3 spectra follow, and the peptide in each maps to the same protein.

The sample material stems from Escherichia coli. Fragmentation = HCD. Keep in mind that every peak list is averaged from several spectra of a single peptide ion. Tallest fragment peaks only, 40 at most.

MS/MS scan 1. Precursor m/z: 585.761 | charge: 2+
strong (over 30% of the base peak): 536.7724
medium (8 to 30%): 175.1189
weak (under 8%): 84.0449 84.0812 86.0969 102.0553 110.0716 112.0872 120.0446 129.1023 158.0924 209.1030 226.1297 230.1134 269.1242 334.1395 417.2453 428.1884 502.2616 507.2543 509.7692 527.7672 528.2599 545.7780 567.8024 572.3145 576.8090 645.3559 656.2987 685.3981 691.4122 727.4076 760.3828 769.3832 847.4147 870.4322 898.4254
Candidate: S(+79.97)RSDVELER [99%]
Annotation: 84.0449 E-H2O immonium; 86.0969 L/I immonium; 102.0553 E immonium; 112.0872 R-NH3 immonium; 158.0924 y_1-NH3; 175.1189 y_1; 226.1297 b_2-H3PO4; 417.2453 y_3; 428.1884 b_4-H3PO4; 502.2616 y_8 2+; 536.7724 prec-H3PO4 2+; 645.3559 y_5; 656.2987 b_6-H3PO4; 760.3828 y_6; 769.3832 b_7-H3PO4; 847.4147 y_7; 898.4254 b_8-H3PO4

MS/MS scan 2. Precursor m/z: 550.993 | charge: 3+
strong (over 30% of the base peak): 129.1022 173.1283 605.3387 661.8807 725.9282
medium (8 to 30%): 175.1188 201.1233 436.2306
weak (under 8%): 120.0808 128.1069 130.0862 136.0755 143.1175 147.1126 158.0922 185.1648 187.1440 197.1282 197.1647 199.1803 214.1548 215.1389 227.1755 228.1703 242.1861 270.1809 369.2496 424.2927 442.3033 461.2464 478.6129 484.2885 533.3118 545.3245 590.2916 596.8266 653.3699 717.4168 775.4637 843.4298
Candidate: TVKLPLRGPVENTAR [99%]
Annotation: 158.0922 y_1-NH3; 173.1283 a_2; 175.1188 y_1; 197.1282 int(PV); 201.1233 b_2; 228.1703 int(VK); 242.1861 int(KL); 270.1809 b_5 2+; 424.2927 b_4-H2O; 442.3033 b_4; 461.2464 y_4; 484.2885 y_13 3+; 590.2916 y_5; 596.8266 y_11-NH3 2+; 605.3387 y_11 2+; 653.3699 y_12-NH3 2+; 661.8807 y_12 2+; 717.4168 y_13-NH3 2+; 725.9282 y_13 2+; 775.4637 y_14 2+; 843.4298 y_8

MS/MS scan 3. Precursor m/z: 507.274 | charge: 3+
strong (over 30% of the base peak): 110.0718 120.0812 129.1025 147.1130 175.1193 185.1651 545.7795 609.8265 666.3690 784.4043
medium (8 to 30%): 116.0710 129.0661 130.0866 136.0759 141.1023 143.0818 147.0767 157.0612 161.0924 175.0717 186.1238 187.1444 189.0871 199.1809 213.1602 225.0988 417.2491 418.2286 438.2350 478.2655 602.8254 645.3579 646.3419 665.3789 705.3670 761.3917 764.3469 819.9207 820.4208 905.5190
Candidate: STLKSRSDVELER [99%]
Annotation: 161.0924 a_2; 175.1193 y_1; 189.0871 b_2; 417.2491 y_3; 438.2350 b_8 2+; 478.2655 y_12 3+; 545.7795 y_9 2+; 609.8265 y_10 2+; 645.3579 y_5; 666.3690 y_11 2+

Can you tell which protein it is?
GMP reductase (guaC, P60560).

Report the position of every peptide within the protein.
STLKSRSDVELER (21-33), SRSDVELER (25-33), TVKLPLRGPVENTAR (292-306).

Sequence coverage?
A total of 28 of 347 residues (8%).